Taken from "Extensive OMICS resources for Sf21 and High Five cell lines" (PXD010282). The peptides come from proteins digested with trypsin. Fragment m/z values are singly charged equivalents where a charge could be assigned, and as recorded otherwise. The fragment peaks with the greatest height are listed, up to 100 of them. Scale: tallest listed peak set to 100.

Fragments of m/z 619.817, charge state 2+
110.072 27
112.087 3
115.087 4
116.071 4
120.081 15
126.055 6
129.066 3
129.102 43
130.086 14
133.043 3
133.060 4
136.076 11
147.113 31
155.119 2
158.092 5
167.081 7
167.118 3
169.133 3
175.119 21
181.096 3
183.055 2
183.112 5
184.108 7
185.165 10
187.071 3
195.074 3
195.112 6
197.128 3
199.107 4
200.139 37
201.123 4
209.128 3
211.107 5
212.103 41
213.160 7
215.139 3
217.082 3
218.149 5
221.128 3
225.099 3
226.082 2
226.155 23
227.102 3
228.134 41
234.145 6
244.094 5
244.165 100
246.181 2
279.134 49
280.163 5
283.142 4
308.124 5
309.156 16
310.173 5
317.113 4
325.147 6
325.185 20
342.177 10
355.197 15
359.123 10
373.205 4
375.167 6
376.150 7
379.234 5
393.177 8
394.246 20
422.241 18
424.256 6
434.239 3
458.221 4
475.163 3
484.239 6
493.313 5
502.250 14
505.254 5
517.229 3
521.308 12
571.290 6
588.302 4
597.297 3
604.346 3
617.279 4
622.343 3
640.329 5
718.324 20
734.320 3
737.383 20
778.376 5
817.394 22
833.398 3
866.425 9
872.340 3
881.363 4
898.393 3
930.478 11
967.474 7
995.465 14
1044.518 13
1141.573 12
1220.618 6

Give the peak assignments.
- y1-18, 129.102
- y1-17, 130.086
- y1, 147.113
- a2, 167.118
- b2, 195.112
- y2-18, 226.155
- y2, 244.165
- b3, 309.156
- internal-PNI, 325.185
- y3-18, 355.197
- y3, 373.205
- a4, 394.246
- b4, 422.241
- internal-PNIV, 424.256
- internal-TDEE, 475.163
- y4-18, 484.239
- a5, 493.313
- y4, 502.250
- b5, 521.308
- y10^2, 571.290
- b6-18, 604.346
- y5, 617.279
- internal-PNIVTD, 640.329
- y6, 718.324
- b7, 737.383
- y7, 817.394
- b8, 866.425
- y8, 930.478
- a9, 967.474
- b9, 995.465
- y9, 1044.518
- y10, 1141.573

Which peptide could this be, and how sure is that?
{"PPNIVTDEEPK": 0.99}

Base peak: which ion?
m/z 244.165, ion y2, the last 2 residues (PK), charge 1+.

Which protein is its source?
Mitochondrial carrier homolog 2 (LOC118272516, A0A2H1W990, Spodoptera frugiperda), residues 109 to 119; the same sequence is also encoded elsewhere (other genes: 1).